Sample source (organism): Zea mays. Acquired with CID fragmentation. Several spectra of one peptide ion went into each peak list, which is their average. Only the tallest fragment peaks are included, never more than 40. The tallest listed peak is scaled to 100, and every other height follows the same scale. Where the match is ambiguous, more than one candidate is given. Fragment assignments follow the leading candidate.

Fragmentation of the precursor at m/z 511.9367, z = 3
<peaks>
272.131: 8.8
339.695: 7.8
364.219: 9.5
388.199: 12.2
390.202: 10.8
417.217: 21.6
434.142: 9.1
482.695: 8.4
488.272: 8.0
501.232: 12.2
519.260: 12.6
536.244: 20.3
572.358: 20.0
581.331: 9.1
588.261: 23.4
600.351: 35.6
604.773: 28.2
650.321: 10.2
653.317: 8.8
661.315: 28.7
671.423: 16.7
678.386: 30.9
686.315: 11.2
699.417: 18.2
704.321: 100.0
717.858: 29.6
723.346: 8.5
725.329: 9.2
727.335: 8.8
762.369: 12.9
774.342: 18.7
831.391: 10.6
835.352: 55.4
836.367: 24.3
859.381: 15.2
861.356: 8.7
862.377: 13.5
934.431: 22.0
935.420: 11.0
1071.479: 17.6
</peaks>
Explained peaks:
m/z 417.217: y4
m/z 704.321: y7
m/z 835.352: y8
m/z 934.431: y9
m/z 1071.479: y10
m/z 536.244: y10(2+)
m/z 604.773: y11(2+)
m/z 661.315: y12(2+)
m/z 717.858: y13(2+)
m/z 600.351: b5
m/z 699.417: b6
m/z 501.232: y5-17
m/z 686.315: y7-18
m/z 572.358: a5
m/z 671.423: a6
m/z 388.199: internal LHH
m/z 836.367: y8 isotope
m/z 935.420: y9 isotope
Best candidate: VLLHHVMGETGGQR
Estimated probability: 0.99
Other possibilities: -
PTMs: none | Molecular formula: C65H108N22O19S | Monoisotopic mass: 1532.7882 Da | Bonds covered: 8 of 13 | Stretches of unproven order: G8-T10, G11-R14